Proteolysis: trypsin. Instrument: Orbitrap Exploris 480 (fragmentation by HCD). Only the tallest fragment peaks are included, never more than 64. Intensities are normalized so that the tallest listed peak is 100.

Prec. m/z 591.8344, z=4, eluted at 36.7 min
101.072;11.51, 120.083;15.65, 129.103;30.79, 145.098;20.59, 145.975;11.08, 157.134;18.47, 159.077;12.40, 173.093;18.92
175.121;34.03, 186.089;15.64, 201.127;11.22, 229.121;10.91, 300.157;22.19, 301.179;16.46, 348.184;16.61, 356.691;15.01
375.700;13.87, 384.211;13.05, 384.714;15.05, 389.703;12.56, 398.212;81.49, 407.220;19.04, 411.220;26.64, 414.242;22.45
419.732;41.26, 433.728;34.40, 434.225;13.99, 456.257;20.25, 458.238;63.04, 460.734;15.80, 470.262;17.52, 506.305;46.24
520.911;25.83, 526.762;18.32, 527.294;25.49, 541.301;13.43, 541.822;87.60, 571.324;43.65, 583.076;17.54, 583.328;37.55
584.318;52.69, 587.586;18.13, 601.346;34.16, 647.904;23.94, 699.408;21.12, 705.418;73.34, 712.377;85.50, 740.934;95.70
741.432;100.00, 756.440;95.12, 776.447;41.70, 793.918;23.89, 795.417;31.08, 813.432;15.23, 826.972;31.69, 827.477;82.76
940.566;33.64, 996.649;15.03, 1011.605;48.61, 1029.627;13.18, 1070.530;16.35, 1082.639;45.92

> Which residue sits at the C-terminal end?
Arginine, R.

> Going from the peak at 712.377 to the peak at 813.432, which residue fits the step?
Gap: 101.055 | Match: threonine (T) | Residue mass: 101.048

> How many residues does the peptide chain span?
Residues: 24.

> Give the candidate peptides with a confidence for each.
LRGEAGQTAADLVAALAGKLPADR
Reliability: firm, 99%

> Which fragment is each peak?
101.072  immonium Q
145.098  int. TA-28
173.093  int. TA
175.121  y1
186.089  int. GQ
201.127  int. DL-28
229.121  int. DL
300.157  int. ADL
348.184  b7-17^2
356.691  b7^2
398.212  b8-18^2
407.220  b8^2
414.242  y8^2
433.728  b9-18^2
434.225  b9-17^2
456.257  b4
458.238  y4
506.305  y10^2
526.762  b11-18^2
527.294  b5
541.822  y11^2
571.324  y5
584.318  b6
587.586  precursor-17^4
647.904  y13^2
699.408  y6
705.418  y14^2
712.377  b7
740.934  y15^2
741.432  y15^2 M+1
756.440  y7
776.447  y16^2
795.417  b8-18
813.432  b8
826.972  y17^2
827.477  y8
940.566  y9
1011.605  y10
1070.530  b11
1082.639  y11

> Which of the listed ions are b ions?
b4, b5, b6, b7, b8 and b11.

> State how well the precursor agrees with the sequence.
The calculated m/z equals 591.8303; accordingly, the error equals +6.9 ppm.

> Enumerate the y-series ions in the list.
y1, y4, y5, y6, y7, y8, y9, y10, y11, y13, y14, y15, y16 and y17.